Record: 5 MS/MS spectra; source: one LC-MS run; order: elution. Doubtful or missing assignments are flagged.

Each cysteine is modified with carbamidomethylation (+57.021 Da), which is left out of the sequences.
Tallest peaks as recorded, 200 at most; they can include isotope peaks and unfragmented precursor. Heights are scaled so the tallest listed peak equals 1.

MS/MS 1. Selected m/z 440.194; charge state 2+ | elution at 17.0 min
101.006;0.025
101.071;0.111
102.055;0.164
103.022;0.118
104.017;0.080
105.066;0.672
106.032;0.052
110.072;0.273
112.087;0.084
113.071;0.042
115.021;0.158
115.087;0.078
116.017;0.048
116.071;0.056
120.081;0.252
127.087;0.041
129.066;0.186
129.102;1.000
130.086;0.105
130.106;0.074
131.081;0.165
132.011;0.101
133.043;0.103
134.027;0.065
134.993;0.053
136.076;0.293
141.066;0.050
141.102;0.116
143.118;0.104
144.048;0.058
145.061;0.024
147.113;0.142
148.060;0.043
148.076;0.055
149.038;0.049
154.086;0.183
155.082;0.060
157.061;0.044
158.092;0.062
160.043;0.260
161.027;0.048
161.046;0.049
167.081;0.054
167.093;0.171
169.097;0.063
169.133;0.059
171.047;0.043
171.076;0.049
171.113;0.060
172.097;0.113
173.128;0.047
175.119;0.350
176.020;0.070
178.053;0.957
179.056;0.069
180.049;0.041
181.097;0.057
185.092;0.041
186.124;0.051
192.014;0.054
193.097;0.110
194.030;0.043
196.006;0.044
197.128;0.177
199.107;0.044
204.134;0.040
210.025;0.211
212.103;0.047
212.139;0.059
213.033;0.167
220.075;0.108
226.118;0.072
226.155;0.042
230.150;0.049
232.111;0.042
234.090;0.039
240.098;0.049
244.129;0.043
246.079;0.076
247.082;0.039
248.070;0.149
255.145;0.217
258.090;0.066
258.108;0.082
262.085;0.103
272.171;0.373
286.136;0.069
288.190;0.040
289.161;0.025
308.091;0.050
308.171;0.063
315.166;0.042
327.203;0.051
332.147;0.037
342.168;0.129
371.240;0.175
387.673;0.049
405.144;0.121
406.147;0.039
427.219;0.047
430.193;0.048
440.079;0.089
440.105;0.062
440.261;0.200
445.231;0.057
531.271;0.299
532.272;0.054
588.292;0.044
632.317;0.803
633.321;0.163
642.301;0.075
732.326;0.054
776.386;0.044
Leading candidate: SCTCVPR, probable
Elemental formula: C33H58N12O12S2
Fragment ions: 175.119 is y1, 272.171 is y2, 371.240 is y3, 531.271 is y4, 632.317 is y5, 248.070 is b2, 158.092 is y1-NH3, 255.145 is y2-NH3, 387.673 is y6-H2O^2, 220.075 is a2, 112.087 is imm(R-NH3), 133.043 is imm(C(cam)), 532.272 is y4+i, 633.321 is y5+i

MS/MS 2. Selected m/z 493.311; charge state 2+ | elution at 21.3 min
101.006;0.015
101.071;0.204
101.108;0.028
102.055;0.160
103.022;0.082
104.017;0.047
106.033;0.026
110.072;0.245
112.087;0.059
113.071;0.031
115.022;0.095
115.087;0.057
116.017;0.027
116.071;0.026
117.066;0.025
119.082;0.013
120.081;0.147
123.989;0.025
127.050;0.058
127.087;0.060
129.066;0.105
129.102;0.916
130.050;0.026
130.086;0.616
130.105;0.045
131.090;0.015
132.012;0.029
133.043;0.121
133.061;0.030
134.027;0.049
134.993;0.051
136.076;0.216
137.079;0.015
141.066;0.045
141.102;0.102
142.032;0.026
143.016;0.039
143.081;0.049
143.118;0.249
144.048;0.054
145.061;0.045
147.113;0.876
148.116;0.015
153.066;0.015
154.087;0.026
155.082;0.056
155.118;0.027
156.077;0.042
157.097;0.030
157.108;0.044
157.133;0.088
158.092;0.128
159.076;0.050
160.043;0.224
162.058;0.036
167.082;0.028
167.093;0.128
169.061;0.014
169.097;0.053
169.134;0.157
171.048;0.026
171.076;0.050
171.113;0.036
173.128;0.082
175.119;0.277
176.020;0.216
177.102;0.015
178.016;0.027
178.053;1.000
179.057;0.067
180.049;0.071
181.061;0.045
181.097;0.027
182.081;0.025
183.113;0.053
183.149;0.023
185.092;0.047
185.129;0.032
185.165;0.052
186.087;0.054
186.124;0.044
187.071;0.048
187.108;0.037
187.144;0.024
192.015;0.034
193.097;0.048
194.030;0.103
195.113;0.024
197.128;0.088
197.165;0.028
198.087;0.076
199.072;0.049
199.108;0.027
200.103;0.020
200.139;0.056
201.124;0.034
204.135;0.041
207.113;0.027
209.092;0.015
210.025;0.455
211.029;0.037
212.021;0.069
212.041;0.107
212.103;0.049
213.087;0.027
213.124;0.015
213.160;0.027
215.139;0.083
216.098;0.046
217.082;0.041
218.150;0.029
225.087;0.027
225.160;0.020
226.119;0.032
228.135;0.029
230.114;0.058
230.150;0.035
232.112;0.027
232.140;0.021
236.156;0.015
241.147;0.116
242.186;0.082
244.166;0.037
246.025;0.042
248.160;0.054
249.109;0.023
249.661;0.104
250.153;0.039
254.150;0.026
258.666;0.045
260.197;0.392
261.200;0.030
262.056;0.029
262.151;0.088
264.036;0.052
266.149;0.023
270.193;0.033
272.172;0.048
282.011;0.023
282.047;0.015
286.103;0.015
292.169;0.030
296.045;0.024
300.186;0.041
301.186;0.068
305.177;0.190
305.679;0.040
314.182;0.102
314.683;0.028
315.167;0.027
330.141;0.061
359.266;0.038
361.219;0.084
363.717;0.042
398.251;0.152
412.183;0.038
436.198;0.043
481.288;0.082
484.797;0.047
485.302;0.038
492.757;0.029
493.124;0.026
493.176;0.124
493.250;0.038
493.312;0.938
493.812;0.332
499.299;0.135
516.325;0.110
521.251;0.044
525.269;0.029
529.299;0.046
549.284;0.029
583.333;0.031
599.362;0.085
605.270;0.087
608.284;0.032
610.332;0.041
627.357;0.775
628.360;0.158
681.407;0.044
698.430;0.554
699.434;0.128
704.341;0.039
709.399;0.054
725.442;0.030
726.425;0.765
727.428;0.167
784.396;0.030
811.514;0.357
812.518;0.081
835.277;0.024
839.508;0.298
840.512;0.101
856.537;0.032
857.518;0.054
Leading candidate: RLQTQVLK, uncertain
Fragment ions: 147.113 is y1, 260.197 is y2, 359.266 is y3, 244.166 is y4^2, 270.193 is b2, 398.251 is b3, 499.299 is b4, 250.153 is b4^2, 627.357 is b5, 314.182 is b5^2, 726.425 is b6, 363.717 is b6^2, 839.508 is b7, 129.102 is y1-H2O, 130.086 is y1-NH3, 242.186 is y2-H2O, 481.288 is b4-H2O, 241.147 is b4-H2O^2, 610.332 is b5-NH3, 305.177 is b5-H2O^2, 709.399 is b6-NH3, 599.362 is a5, 698.430 is a6, 811.514 is a7, 484.797 is precursor-NH3^2, 493.312 is precursor^2, 101.071 is imm(Q), 101.108 is imm(K), 112.087 is imm(R-NH3), 130.105 is y1-H2O+i, 131.090 is y1-NH3+i, 148.116 is y1+i, 261.200 is y2+i, 305.679 is b5-H2O^2+i, 314.683 is b5^2+i, 485.302 is precursor-NH3^2+i, 493.812 is precursor^2+i, 628.360 is b5+i, 699.434 is a6+i, 727.428 is b6+i, 812.518 is a7+i, 840.512 is b7+i

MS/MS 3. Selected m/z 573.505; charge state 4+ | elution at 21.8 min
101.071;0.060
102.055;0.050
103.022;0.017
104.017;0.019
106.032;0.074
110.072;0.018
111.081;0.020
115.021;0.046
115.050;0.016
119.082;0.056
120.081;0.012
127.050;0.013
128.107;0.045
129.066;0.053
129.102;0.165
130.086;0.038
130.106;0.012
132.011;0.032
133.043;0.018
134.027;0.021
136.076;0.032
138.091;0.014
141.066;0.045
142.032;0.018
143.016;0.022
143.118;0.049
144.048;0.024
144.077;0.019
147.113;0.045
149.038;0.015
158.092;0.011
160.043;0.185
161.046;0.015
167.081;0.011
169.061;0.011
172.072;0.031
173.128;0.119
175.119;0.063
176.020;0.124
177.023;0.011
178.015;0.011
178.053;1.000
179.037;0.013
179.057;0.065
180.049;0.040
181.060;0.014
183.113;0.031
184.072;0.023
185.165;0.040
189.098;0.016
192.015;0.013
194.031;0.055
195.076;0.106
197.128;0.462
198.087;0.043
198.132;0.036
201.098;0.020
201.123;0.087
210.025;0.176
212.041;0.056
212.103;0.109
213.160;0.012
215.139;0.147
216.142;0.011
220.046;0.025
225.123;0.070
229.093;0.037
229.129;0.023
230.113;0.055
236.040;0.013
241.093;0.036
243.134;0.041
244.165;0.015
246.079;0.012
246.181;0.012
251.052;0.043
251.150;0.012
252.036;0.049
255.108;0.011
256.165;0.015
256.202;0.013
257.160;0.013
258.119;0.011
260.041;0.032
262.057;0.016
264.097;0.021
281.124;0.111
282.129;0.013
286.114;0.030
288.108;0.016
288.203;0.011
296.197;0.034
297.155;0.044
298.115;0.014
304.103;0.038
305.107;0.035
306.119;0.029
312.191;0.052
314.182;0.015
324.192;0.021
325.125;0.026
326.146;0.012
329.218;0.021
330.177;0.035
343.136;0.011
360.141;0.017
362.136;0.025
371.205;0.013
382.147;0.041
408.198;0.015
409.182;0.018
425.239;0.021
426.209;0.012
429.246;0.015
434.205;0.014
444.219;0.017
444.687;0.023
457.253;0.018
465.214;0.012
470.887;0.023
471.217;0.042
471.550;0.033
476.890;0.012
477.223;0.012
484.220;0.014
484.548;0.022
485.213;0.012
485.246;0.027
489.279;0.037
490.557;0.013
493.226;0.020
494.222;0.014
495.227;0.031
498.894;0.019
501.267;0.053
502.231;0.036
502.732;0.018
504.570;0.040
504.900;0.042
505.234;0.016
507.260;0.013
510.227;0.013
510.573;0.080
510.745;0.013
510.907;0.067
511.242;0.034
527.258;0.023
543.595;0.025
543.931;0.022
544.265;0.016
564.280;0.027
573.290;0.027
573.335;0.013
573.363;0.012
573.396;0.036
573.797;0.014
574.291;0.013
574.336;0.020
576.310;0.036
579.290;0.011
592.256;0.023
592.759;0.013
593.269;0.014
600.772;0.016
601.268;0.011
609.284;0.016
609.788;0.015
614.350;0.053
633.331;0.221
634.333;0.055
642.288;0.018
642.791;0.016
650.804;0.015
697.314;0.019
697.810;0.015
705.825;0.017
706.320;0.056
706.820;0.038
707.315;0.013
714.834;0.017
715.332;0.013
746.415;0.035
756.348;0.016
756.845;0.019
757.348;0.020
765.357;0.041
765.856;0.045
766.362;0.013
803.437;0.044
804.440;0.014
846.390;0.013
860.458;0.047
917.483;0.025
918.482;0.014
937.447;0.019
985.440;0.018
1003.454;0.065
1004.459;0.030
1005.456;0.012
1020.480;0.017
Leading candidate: not identified

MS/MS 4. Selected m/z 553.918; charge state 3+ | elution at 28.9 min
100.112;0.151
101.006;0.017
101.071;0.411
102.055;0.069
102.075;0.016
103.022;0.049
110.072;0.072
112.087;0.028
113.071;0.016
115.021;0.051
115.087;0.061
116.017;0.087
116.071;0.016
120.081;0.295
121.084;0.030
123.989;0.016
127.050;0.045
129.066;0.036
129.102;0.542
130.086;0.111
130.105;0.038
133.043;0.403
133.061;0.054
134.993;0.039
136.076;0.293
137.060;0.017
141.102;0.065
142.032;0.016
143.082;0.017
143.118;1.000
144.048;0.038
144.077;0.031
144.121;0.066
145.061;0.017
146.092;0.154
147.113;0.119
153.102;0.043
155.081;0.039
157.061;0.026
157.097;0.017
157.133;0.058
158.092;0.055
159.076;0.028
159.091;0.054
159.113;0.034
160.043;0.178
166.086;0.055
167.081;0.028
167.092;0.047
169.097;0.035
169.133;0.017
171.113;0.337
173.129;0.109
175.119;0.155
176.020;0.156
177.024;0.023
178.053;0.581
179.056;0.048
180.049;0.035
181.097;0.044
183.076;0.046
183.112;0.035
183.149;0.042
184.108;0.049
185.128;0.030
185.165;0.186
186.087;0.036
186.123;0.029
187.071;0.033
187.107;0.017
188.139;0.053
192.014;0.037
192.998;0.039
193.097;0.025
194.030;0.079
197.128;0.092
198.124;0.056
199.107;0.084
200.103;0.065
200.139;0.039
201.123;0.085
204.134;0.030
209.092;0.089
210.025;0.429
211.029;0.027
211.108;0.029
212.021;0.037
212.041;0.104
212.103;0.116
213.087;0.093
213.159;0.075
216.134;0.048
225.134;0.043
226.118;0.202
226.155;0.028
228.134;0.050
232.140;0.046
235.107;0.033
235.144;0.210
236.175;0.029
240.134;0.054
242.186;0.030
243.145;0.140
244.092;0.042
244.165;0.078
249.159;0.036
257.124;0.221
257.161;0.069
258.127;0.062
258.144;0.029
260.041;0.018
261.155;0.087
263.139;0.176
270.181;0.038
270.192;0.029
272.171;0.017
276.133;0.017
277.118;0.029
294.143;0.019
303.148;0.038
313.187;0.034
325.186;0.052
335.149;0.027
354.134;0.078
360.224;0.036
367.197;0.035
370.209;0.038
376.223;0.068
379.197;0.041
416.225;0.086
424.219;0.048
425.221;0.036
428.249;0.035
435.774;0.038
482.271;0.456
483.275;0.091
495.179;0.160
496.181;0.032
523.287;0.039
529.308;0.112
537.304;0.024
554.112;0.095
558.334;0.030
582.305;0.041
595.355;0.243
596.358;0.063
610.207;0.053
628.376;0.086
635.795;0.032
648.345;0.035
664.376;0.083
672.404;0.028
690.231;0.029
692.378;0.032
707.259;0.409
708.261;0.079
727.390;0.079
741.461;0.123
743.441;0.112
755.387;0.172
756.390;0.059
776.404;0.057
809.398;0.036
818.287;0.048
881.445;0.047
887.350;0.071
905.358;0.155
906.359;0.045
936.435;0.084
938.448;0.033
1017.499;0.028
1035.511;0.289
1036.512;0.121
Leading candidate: RLPDLCPTPDCCR, secure
Elemental formula: C66H110N22O22S3
Fragment ions: 175.119 is y1, 335.149 is y2, 495.179 is y3, 610.207 is y4, 707.259 is y5, 354.134 is y5^2, 905.358 is y7, 270.192 is b2, 482.271 is b4, 595.355 is b5, 755.387 is b6, 158.092 is y1-NH3, 690.231 is y5-NH3, 887.350 is y7-H2O, 727.390 is a6, 112.087 is imm(R-NH3), 133.043 is imm(C(cam)), 483.275 is b4+i, 496.181 is y3+i, 596.358 is b5+i, 708.261 is y5+i, 756.390 is b6+i, 906.359 is y7+i

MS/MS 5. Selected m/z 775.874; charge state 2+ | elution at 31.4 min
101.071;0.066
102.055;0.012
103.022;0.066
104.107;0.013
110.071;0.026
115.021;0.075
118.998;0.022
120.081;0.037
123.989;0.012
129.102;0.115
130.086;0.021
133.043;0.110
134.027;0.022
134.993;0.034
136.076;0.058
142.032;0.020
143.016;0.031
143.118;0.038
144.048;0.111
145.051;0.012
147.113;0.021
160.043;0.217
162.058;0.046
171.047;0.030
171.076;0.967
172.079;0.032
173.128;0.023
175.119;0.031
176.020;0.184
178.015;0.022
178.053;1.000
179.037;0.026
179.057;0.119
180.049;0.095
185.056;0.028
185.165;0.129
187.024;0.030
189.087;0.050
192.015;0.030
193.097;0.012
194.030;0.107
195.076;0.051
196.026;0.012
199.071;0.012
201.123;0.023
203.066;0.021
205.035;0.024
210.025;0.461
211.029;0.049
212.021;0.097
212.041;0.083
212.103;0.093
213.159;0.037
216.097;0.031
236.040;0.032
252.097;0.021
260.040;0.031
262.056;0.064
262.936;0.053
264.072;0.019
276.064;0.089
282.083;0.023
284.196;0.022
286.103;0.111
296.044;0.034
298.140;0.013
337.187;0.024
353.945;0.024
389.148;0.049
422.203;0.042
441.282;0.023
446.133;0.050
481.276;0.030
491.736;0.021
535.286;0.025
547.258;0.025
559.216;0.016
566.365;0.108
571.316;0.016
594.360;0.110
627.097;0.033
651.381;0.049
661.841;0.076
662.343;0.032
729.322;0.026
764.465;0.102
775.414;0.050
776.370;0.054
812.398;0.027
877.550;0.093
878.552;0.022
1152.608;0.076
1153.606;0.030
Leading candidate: no peptide assigned

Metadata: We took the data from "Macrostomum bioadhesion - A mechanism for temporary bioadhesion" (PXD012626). Origin (species): Macrostomum lignano. Footprint, tail tissue or PNA pull-down proteins reduced (DTT), alkylated (iodoacetamide), digested with trypsin, chymotrypsin, V8, LysC or LysN, ZipTip C18 cleanup; nano-HPLC C18 column coupled to Q Exactive. Sample details: strain: DV1; material: adhesive footprints. Cleavage enzyme: trypsin. Data were collected with HCD fragmentation on Q Exactive.